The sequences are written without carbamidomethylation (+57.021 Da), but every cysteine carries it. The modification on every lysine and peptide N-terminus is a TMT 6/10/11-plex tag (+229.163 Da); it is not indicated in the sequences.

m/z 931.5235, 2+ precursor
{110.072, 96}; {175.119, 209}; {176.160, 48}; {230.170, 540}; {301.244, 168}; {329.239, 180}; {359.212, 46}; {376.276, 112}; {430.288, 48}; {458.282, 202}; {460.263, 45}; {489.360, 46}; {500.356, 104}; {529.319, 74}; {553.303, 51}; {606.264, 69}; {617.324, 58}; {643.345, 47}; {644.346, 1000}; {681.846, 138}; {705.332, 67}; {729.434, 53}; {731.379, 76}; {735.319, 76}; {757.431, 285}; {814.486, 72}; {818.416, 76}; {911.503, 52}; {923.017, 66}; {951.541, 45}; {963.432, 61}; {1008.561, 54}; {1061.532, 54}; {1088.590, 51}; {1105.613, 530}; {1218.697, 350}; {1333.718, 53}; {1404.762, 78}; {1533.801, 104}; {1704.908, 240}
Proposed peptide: VEADIPGHGQEVLIR (prob. 0.99)
Theoretical neutral mass: 1861.0261 Da; Precursor mass error: +3.4 ppm; Explained intensity: 82%; Cleavages seen: 12 of 14; Protein match: Myoglobin (MB, P02144); Position in protein: 18-32; Organism: Homo sapiens
Identified fragments:
ion	m/z
Imm-H	110.072
y1	175.119
cleaved tag	230.170
a1	301.244
b1	329.239
a2	430.288
b2	458.282
y4	500.356
b3	529.319
int PGHGQE	606.264
b10 2+	617.324
b4	644.346
b11 2+	681.846
a5	729.434
b12 2+	731.379
b5	757.431
y7	814.486
b7	911.503
y8	951.541
y9	1008.561
y10-NH3	1088.590
y10	1105.613
y11	1218.697
y12	1333.718
y13	1404.762
y14	1533.801

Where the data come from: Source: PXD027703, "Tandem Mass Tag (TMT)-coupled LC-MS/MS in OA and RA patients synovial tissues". Sample organism: Homo sapiens. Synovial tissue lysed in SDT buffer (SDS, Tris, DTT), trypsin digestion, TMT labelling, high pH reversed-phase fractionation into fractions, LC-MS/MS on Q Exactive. Experimental condition: run type: fraction series; material: synovial tissue; mixed groups: rheumatoid arthritis pools and osteoarthritis pools; extract: high pH reversed-phase peptide fraction. Protease used: trypsin. Acquisition: HCD on Q Exactive.